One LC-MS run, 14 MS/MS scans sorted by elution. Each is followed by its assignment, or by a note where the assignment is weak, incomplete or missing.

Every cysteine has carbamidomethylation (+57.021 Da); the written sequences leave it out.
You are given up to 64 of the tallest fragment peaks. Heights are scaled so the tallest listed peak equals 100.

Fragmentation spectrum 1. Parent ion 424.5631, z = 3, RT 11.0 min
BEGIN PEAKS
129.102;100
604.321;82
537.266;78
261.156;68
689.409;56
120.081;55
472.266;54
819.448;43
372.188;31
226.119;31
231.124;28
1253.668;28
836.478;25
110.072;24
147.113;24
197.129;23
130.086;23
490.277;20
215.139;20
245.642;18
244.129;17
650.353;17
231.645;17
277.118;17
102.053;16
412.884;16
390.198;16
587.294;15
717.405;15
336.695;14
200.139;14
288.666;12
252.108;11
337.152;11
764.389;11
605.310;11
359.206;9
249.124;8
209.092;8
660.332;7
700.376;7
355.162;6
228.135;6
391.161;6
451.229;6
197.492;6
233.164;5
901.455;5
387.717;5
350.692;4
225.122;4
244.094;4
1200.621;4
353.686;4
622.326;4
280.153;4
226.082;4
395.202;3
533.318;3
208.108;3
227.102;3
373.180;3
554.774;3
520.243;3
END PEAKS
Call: ELKHNLFENK (high, 99%)
Chemical formula: C57H90N16O17 | Error: +0.4 ppm
Assigned peaks: imm H = 110.072; imm F = 120.081; y1-H2O = 129.102; y1-NH3 = 130.086; y1 = 147.113; internal-NL-CO = 200.139; a2 = 215.139; b2-H2O = 225.122; internal-EN-H2O = 226.082; internal-NL = 228.135; internal-EN = 244.094; y2-NH3 = 244.129; b4-H2O 2+ = 245.642; internal-FE-CO = 249.124; internal-HN = 252.108; y2 = 261.156; internal-FE = 277.118; b6-H2O 2+ = 359.206; y3-H2O = 372.188; y3 = 390.198; internal-FEN = 391.161; y7 2+ = 451.229; b4-H2O = 490.277; y4-NH3 = 520.243; y4 = 537.266; b9-NH3 2+ = 554.774; b5-H2O = 604.321; b5 = 622.326; y5 = 650.353; b6-H2O = 717.405; y6 = 764.389; y7 = 901.455

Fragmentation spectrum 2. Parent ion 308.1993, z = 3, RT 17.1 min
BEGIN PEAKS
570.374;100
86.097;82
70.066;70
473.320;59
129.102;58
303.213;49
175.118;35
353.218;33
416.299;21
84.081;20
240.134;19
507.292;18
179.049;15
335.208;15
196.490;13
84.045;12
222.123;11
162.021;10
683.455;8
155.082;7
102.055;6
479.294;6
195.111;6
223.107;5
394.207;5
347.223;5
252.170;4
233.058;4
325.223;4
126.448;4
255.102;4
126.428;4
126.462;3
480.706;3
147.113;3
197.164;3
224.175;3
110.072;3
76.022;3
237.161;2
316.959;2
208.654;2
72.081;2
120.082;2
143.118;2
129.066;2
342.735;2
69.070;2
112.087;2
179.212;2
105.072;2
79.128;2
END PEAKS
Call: (-17.03)-QKLPGIKR (high, 99%)
Chemical formula: C42H75N13O10 | Error: +0.1 ppm
Assigned peaks: imm P = 70.066; a1 = 84.045; imm K-NH3 = 84.081; imm L/I = 86.097; imm R-NH3 = 112.087; internal-PG = 155.082; y1 = 175.118; y3 2+ = 208.654; b2-H2O = 222.123; b2-NH3 = 223.107; y4 2+ = 237.161; b2 = 240.134; y2 = 303.213; a3 = 325.223; b3-H2O = 335.208; b3 = 353.218; y3 = 416.299; y4 = 473.320; a5 = 479.294; b5 = 507.292; y5 = 570.374; y6 = 683.455

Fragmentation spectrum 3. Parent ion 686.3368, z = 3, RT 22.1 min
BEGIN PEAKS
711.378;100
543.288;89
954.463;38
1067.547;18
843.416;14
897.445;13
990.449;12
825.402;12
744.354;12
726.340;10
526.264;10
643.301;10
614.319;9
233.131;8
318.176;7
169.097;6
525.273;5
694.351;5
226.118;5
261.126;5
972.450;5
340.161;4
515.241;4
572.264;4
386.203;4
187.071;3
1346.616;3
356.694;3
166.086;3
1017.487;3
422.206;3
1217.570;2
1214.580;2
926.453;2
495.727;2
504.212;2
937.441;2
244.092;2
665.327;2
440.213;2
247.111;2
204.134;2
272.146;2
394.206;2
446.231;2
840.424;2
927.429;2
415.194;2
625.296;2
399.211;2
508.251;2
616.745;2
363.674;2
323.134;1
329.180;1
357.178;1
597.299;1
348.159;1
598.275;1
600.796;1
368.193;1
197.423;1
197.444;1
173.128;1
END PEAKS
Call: AGKEEGATVM(+15.99)LGGEPAPQNGK (high, 99%)
Chemical formula: C85H141N25O32S | Error: -0.5 ppm
Assigned peaks: internal-PA = 169.097; internal-EG = 187.071; y2 = 204.134; internal-PQ = 226.118; internal-M(+15.99)L-CO = 233.131; internal-GGE = 244.092; internal-VM(+15.99) = 247.111; internal-M(+15.99)L = 261.126; y5 2+ = 272.146; y3 = 318.176; internal-GATV = 329.180; internal-PQN = 340.161; internal-TVM(+15.99) = 348.159; internal-LGGE = 357.178; b8-H2O 2+ = 363.674; b4-H2O = 368.193; b4 = 386.203; internal-PAPQ = 394.206; b9 2+ = 422.206; y9-H2O 2+ = 440.213; y4 = 446.231; b10 2+ = 495.727; internal-PAPQN = 508.251; b5 = 515.241; y11-H2O 2+ = 525.273; y5-NH3 = 526.264; y5 = 543.288; b6 = 572.264; y6-NH3 = 597.299; y6 = 614.319; b7-H2O = 625.296; b7 = 643.301; y7-NH3 = 694.351; y7 = 711.378; b8-H2O = 726.340; b8 = 744.354; b9-H2O = 825.402; y8 = 840.424; b9 = 843.416; y9 = 897.445; b10-CH4SO = 926.453; b19 2+ = 927.429; y10-NH3 = 937.441; y10 = 954.463; b10-H2O = 972.450; b10 = 990.449; y11 = 1067.547; y12 = 1214.580; b13 = 1217.570; b14 = 1346.616

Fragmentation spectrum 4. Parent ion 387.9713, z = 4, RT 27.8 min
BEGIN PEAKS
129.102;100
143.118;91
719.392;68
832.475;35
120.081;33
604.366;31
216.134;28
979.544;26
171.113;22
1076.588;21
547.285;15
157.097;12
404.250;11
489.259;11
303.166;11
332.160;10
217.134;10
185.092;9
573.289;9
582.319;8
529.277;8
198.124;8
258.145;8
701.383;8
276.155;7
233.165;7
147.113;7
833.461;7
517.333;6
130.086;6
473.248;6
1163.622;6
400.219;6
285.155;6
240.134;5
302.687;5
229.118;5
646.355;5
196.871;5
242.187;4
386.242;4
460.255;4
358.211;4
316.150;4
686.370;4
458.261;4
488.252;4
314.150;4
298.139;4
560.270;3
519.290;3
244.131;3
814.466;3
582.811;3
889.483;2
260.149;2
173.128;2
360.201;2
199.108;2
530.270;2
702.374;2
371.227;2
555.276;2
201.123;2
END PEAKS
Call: AVSKSPFLDSLKEK (high, 99%)
Chemical formula: C70H117N17O22 | Error: +0.1 ppm
Assigned peaks: imm F = 120.081; y1-H2O = 129.102; y1-NH3 = 130.086; a2 = 143.118; y1 = 147.113; internal-SP-CO = 157.097; b2 = 171.113; internal-SL-CO = 173.128; internal-SP = 185.092; internal-SK-H2O = 198.124; internal-SL = 201.123; internal-SK = 216.134; internal-LD = 229.118; b3-H2O = 240.134; internal-LK = 242.187; b3 = 258.145; y2 = 276.155; internal-SKS-H2O = 285.155; internal-LDS-H2O = 298.139; y5 2+ = 302.687; internal-SKS = 303.166; internal-SPF-H2O = 314.150; internal-LDS = 316.150; internal-SPF = 332.160; internal-PFL = 358.211; y6 2+ = 360.201; internal-LKE = 371.227; b4 = 386.242; internal-SKSP = 400.219; y3 = 404.250; internal-SLKE = 458.261; y12 3+ = 460.255; b9 2+ = 473.248; y4 = 517.333; internal-PFLDS = 560.270; y10 2+ = 582.319; y5 = 604.366; y11 2+ = 646.355; y6-H2O = 701.383; y6-NH3 = 702.374; y6 = 719.392; y7-H2O = 814.466; y7 = 832.475; y8 = 979.544; y9 = 1076.588; y10 = 1163.622

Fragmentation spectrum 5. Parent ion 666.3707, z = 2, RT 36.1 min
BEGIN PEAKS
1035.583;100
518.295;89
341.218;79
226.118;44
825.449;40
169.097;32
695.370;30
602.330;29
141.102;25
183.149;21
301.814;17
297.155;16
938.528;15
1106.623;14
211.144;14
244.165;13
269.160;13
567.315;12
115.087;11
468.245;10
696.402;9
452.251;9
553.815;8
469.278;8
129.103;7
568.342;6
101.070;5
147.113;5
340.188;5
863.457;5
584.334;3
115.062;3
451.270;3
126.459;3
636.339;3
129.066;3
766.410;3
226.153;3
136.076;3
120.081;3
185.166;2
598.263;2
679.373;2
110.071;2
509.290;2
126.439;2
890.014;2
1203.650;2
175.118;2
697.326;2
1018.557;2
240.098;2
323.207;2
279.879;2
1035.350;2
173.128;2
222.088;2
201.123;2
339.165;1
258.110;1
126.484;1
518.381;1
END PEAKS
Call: GAPAPIEQVQPPK (high, 99%)
Chemical formula: C60H98N16O18 | Error: +1.8 ppm
Assigned peaks: a2 = 101.070; b2 = 129.066; y1-H2O = 129.103; internal-AP-CO = 141.102; y1 = 147.113; internal-AP = 169.097; internal-PI-CO = 183.149; internal-PI = 211.144; b3 = 226.118; y2-H2O = 226.153; internal-EQ-H2O = 240.098; y2 = 244.165; internal-EQ = 258.110; a4 = 269.160; b4 = 297.155; y3-H2O = 323.207; y6-NH3 2+ = 340.188; y3 = 341.218; y4-NH3 = 452.251; internal-PIEQ = 468.245; y4 = 469.278; y9-H2O 2+ = 509.290; y9 2+ = 518.295; y10 2+ = 553.815; internal-PIEQV = 567.315; y5 = 568.342; y11 2+ = 602.330; b7 = 636.339; y6-NH3 = 679.373; internal-PIEQVQ = 695.370; y6 = 696.402; y7 = 825.449; b9 = 863.457; y8 = 938.528; y9-NH3 = 1018.557; y9 = 1035.583; y10 = 1106.623; y11 = 1203.650

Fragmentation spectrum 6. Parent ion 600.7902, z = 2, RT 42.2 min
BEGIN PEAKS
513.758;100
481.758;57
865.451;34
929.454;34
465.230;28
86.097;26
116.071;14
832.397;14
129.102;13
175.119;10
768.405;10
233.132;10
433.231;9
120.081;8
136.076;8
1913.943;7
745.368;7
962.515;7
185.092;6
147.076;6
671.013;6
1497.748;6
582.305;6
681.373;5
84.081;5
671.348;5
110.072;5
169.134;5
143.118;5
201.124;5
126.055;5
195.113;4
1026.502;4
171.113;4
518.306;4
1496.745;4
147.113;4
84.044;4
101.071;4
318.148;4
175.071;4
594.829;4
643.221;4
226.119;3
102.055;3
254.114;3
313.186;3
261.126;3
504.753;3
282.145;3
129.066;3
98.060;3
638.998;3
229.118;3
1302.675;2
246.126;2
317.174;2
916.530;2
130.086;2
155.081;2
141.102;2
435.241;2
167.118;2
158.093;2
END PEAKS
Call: SSPPSYFLM(+15.99)R (high, 99%)
Chemical formula: C54H81N13O16S | Error: +1.1 ppm
Assigned peaks: imm L/I = 86.097; imm F = 120.081; imm Y = 136.076; a2 = 147.076; y1-NH3 = 158.093; internal-PP-CO = 167.118; b2 = 175.071; y1 = 175.119; internal-SP = 185.092; internal-PP = 195.113; internal-LM(+15.99)-CO = 233.132; b3-H2O = 254.114; internal-LM(+15.99) = 261.126; internal-SPP = 282.145; y7-CH4SO 2+ = 433.231; y3 = 435.241; y7 2+ = 465.230; y8-CH4SO 2+ = 481.758; y8-H2O 2+ = 504.753; y8 2+ = 513.758; y4-CH4SO = 518.306; y4 = 582.305; y5-CH4SO = 681.373; y5 = 745.368; y6-CH4SO = 768.405; y6 = 832.397; y7-CH4SO = 865.451; y7 = 929.454; y8 = 1026.502

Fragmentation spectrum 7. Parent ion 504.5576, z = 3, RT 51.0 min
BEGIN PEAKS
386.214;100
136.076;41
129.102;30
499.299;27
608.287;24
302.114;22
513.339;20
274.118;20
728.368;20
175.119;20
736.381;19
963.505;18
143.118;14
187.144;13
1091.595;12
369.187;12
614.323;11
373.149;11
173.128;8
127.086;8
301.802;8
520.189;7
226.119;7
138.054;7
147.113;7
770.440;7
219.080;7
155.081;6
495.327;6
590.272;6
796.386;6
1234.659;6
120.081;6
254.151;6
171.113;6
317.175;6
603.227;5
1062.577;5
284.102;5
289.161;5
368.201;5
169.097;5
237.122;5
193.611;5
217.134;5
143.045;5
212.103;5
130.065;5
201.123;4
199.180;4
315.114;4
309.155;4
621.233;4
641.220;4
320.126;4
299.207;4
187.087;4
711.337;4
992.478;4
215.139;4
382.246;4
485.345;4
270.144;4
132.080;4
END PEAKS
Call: DWAM(+15.99)TYNDLPNR (high, 99%)
Chemical formula: C65H94N18O22S | Error: -0.1 ppm
Assigned peaks: imm Y = 136.076; y1 = 175.119; y3 2+ = 193.611; internal-PN = 212.103; internal-AM(+15.99) = 219.080; a2 = 274.118; b2-H2O = 284.102; y2 = 289.161; b2 = 302.114; internal-AM(+15.99)T = 320.126; y3-H2O = 368.201; y3-NH3 = 369.187; b3 = 373.149; y3 = 386.214; y4 = 499.299; b4 = 520.189; b5-H2O = 603.227; y5 = 614.323; b5 = 621.233; y6-NH3 = 711.337; y6 = 728.368; y8 = 992.478

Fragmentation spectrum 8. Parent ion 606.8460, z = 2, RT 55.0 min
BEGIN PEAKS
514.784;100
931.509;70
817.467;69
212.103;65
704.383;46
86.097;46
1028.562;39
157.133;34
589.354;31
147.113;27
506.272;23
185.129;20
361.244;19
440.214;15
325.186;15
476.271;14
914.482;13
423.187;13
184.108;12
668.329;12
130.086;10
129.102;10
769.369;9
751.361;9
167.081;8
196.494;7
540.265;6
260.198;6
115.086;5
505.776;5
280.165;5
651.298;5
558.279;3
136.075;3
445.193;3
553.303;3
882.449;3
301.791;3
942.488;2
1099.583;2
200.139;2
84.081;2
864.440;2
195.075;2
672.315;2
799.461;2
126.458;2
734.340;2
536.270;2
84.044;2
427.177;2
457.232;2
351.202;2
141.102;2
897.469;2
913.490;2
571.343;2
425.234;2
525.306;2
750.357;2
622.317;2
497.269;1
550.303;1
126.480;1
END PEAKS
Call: LAPNLDLDTIK (high, 99%)
Chemical formula: C54H93N13O18 | Error: +1.1 ppm
Assigned peaks: imm K-NH3 = 84.081; imm L/I = 86.097; y1-H2O = 129.102; y1-NH3 = 130.086; y1 = 147.113; a2 = 157.133; internal-PN-CO = 184.108; b2 = 185.129; internal-PN = 212.103; y2 = 260.198; internal-PNL = 325.186; y3 = 361.244; internal-PNLD = 440.214; internal-DLDT = 445.193; internal-LDLD = 457.232; y4 = 476.271; y9-H2O 2+ = 505.776; y9-NH3 2+ = 506.272; y9 2+ = 514.784; y10 2+ = 550.303; y5-H2O = 571.343; y5 = 589.354; internal-PNLDLD = 668.329; y6 = 704.383; y7-H2O = 799.461; y7 = 817.467; y8-NH3 = 914.482; y8 = 931.509; y9 = 1028.562

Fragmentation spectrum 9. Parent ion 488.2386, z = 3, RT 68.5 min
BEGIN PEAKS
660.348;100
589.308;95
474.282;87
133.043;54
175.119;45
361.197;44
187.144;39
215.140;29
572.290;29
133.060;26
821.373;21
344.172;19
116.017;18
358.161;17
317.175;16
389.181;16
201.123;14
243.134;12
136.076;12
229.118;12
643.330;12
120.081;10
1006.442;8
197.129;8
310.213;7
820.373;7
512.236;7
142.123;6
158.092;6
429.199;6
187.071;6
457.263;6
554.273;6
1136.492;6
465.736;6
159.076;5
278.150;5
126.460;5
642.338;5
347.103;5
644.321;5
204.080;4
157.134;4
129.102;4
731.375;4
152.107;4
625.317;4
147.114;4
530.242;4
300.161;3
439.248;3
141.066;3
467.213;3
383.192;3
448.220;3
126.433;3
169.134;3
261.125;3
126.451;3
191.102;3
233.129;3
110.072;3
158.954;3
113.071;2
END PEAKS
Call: LTLEDACADLWR (high, 99%)
Chemical formula: C63H99N17O21S | Error: +1.2 ppm
Assigned peaks: imm C(cam) = 133.043; y1-NH3 = 158.092; internal-DA-CO = 159.076; y1 = 175.119; internal-DA = 187.071; a2 = 187.144; b2-H2O = 197.129; internal-DL-CO = 201.123; b2 = 215.140; internal-DL = 229.118; internal-LE = 243.134; b3-H2O = 310.213; y2-NH3 = 344.172; internal-DAC = 347.103; internal-LED = 358.161; y2 = 361.197; internal-LEDA = 429.199; b4-H2O = 439.248; b4 = 457.263; y3 = 474.282; b5 = 572.290; y4 = 589.308; b6-H2O = 625.317; y5-H2O = 642.338; b6 = 643.330; y5 = 660.348; y6 = 820.373; y8 = 1006.442

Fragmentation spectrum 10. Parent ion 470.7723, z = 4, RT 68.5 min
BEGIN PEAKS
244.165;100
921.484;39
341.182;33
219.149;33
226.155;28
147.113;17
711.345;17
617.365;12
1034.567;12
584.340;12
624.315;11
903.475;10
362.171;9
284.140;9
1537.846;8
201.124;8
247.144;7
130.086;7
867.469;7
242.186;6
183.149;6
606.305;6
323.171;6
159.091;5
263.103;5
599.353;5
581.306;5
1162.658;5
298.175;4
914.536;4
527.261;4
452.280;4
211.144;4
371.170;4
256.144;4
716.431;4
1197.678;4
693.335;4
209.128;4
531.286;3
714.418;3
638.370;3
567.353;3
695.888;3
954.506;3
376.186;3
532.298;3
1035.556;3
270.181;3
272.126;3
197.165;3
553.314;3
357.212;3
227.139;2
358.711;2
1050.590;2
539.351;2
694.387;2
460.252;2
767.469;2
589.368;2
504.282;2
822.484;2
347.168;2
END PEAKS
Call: VFDIKLPISPWPKDPK (high, 99%)
Chemical formula: C92H142N20O22 | Error: -0.4 ppm
Assigned peaks: y1-NH3 = 130.086; y1 = 147.113; imm W = 159.091; internal-LP-CO = 183.149; internal-IS = 201.124; internal-LP = 211.144; a2 = 219.149; y2-H2O = 226.155; y2-NH3 = 227.139; internal-IK = 242.186; y2 = 244.165; b2 = 247.144; internal-PW-CO = 256.144; internal-FD = 263.103; internal-PW = 284.140; internal-PIS = 298.175; y3-H2O = 341.182; internal-DIK = 357.212; b3 = 362.171; internal-SPW = 371.170; internal-FDI = 376.186; internal-FDIK = 504.282; internal-WPKD = 527.261; internal-PISPW = 581.306; y5 = 584.340; internal-PWPKD = 624.315; b6 = 716.431; y7 = 867.469; y8 = 954.506

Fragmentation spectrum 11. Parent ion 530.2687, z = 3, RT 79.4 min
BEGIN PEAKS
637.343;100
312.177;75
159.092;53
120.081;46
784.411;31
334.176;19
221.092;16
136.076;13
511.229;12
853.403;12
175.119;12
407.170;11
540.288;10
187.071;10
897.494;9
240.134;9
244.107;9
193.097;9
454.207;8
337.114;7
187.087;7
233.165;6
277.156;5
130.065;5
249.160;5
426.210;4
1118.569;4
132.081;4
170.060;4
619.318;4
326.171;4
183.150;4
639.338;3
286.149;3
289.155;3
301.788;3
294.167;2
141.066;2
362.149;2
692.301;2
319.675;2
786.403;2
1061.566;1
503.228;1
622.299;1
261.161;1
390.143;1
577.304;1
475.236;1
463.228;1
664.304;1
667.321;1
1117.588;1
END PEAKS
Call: EGVWGYLFPLDHR (high, 99%)
Chemical formula: C76H105N19O19 | Error: +0.5 ppm
Assigned peaks: imm F = 120.081; imm Y = 136.076; imm W = 159.092; y1 = 175.119; b2 = 187.071; internal-GY-CO = 193.097; internal-GY = 221.092; internal-LF-CO = 233.165; internal-WG = 244.107; internal-YL-CO = 249.160; internal-LF = 261.161; internal-YL = 277.156; y2-H2O = 294.167; y2 = 312.177; internal-PLD = 326.171; internal-GYL = 334.176; internal-WGY = 407.170; b4-H2O = 454.207; internal-PLDH = 463.228; b5-H2O = 511.229; y4 = 540.288; y5 = 637.343; a6 = 664.304; b6 = 692.301; y6 = 784.411; y7 = 897.494; y9 = 1117.588

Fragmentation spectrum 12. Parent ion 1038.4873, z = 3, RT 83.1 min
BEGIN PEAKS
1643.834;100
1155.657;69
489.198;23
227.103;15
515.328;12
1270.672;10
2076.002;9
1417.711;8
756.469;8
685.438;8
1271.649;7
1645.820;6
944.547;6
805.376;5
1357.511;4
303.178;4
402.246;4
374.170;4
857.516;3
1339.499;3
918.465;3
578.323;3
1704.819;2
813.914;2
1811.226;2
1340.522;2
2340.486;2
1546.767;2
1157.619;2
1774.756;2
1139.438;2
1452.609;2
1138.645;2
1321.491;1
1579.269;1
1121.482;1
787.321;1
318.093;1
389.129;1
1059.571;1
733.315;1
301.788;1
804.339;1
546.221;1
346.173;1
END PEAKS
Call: QTTMTSTASDDM(+15.99)AIPEFDPNSTAGILVQR (fairly high, 90%)
Chemical formula: C129H209N35O50S2 | Error: +2.3 ppm
Assigned peaks: internal-PE = 227.103; y2 = 303.178; internal-SDD = 318.093; internal-PEF = 374.170; internal-ASDD = 389.129; y3 = 402.246; internal-PEFD = 489.198; y4 = 515.328; b5-NH3 = 546.221; y11 2+ = 578.323; y6 = 685.438; b7-H2O = 733.315; y7 = 756.469; y15-NH3 2+ = 813.914; y8 = 857.516; y9 = 944.547; b11 = 1139.438; y11 = 1155.657; y12 = 1270.672; b13-H2O = 1339.499; b13-NH3 = 1340.522; b13 = 1357.511; b14-H2O = 1452.609; y14 = 1546.767; y15 = 1643.834

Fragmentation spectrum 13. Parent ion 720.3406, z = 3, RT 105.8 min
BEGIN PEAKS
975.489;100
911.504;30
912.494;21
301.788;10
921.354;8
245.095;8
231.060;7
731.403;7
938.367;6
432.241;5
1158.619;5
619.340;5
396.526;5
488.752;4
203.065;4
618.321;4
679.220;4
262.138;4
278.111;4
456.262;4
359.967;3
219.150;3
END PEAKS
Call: DDSYNTLEFVPM(+15.99)LWGIDK (fairly high, 90%)
Chemical formula: C98H143N21O32S | Error: +3.3 ppm
Assigned peaks: a2 = 203.065; b2 = 231.060; internal-PM(+15.99) = 245.095; y2 = 262.138; internal-YN = 278.111; y4 = 432.241; y5 = 618.321; b6-NH3 = 679.220; y6 = 731.403; b8 = 938.367; y8 = 975.489

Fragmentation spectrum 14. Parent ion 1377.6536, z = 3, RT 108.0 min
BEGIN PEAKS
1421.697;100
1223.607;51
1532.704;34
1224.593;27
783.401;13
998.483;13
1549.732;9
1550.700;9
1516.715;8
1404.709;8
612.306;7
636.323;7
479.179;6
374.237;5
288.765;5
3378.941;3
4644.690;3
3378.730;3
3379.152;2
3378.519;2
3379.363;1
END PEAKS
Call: VSDEFTDDANNDGLLGLGFSSINTVQPTPQNTFFDNIK (low, 60%) or none of these (low, 40%)
Assigned peaks: y3 = 374.237; y10 2+ = 612.306; y5 = 636.323; y6 = 783.401; y8 = 998.483; y10 = 1223.607; y26 2+ = 1404.709; y12 = 1421.697; y13-NH3 = 1532.704; y13 = 1549.732

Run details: Origin (species): Sordaria macrospora. Proteogenomics study refining the genome annotation of the model fungus Sordaria macrospora by combining database searches, six-frame translation and de novo peptide sequencing. Wild-type mycelium was grown in different media (BMM, CM, SWG) and for different times (2 to 7 days) to cover developmental and physiological states, including detection of A-to-I RNA editing events. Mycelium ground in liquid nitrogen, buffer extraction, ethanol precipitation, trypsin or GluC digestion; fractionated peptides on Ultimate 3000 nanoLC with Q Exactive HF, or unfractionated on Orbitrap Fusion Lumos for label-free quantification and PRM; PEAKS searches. The sample: strain: R19027 (wild type); genotype: wild type; genome: PRJNA391581; material: mycelium; time: 7 days; medium: BMM liquid medium; method: trypsin digestion, pH 8. The digest was prepared with trypsin.